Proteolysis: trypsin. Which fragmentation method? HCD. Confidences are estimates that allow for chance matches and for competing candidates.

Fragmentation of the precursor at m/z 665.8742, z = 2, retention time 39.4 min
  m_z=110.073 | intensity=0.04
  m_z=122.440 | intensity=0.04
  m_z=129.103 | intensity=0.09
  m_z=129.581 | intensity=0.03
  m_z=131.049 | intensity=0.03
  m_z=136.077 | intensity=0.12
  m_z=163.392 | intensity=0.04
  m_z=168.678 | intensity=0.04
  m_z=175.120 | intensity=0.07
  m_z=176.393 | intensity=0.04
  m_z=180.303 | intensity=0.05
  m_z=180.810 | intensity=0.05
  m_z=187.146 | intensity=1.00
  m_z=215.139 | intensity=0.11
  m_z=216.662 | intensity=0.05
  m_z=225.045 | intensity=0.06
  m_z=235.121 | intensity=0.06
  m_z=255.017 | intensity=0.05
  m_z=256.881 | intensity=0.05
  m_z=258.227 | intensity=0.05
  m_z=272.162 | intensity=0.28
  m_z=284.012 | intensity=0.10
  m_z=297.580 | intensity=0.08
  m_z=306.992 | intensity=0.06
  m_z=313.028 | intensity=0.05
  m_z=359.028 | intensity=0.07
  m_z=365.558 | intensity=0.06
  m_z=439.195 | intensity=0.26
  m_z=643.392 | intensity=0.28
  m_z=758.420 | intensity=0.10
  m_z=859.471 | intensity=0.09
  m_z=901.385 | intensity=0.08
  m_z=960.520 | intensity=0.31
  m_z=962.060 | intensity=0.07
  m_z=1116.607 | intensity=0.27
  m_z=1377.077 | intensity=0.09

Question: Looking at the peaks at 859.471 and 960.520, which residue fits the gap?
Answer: Delta = 101.049; match: threonine (T) (residue mass 101.048).

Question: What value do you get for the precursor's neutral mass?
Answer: The calculation (m/z − 1.00728) × 2 returns 1329.734 Da.

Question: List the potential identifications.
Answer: TIGVTTN[Deamidated]GINLAR (prob. 0.99)

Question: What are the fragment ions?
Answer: 175.120 = y1 | 187.146 = a2 | 215.139 = b2 | 272.162 = b3 | 643.392 = y6 | 758.420 = y7 | 859.471 = y8 | 960.520 = y9 | 1116.607 = y11

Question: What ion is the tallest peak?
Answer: m/z: 187.146 | Ion: a2 | Description: the first 2 residues (TI), charge 1+, minus CO